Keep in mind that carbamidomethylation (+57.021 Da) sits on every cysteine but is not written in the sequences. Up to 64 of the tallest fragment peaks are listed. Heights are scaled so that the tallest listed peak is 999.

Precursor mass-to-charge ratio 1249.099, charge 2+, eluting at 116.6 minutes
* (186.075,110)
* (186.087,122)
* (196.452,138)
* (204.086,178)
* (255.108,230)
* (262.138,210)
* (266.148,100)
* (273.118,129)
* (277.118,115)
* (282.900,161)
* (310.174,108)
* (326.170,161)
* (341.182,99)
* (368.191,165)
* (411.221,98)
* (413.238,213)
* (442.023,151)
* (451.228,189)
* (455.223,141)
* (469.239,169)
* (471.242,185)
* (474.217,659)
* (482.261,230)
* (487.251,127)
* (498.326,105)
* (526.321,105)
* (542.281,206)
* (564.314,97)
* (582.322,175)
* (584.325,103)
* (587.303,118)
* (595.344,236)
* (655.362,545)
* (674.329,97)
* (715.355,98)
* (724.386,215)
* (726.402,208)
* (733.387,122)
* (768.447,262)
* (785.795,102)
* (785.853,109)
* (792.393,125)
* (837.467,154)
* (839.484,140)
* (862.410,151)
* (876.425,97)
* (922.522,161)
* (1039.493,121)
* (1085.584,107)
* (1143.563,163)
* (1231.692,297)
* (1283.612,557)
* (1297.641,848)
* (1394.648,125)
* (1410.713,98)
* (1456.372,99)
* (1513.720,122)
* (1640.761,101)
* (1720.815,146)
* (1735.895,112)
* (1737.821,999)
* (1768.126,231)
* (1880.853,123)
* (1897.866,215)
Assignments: y2 +DK = 262.138 | y4 +PD = 474.217 | y5 +L = 587.303 | y6 +S = 674.329 | y8 +TT = 876.425 | y9 +Y = 1039.493 | y11 +PF = 1283.612 | y14²⁺ +ATQ = 792.393 | y15 +G = 1640.761 | y16 +P = 1737.821 | y17 +C = 1897.866 | b2 +AN = 186.087 | b3 +S = 273.118 | b5 +IT = 487.251 | y12-NH3 = 1394.648 | y16-NH3 = 1720.815 | y17-NH3 = 1880.853 | b3-H2O = 255.108 | b4-H2O = 368.191 | b5-H2O = 469.239 | b6-H2O = 582.322 | int. LPD = 326.170 | int. PGATQ = 455.223
First choice: ANSITLCPGATQPFYTTSLPDDK (prob. 0.99)
Formula: C109H169N27O38S | Explained intensity: 41% | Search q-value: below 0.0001 | Protein: Tripeptidyl-peptidase 2 (TPP2, A0A671TKE1) | Protein positions: 937-959 | Measured neutral mass: 2496.183 Da | Residues whose order the peaks leave open: A1-N2, I4-T5, A10-Q12, P13-F14, P20-D21, D22-K23

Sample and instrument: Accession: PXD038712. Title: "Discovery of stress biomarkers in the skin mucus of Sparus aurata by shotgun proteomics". Sampled organism(s): Sparus aurata. For digestion, trypsin was used. The mass spectrometer used for acquisition was Q Exactive.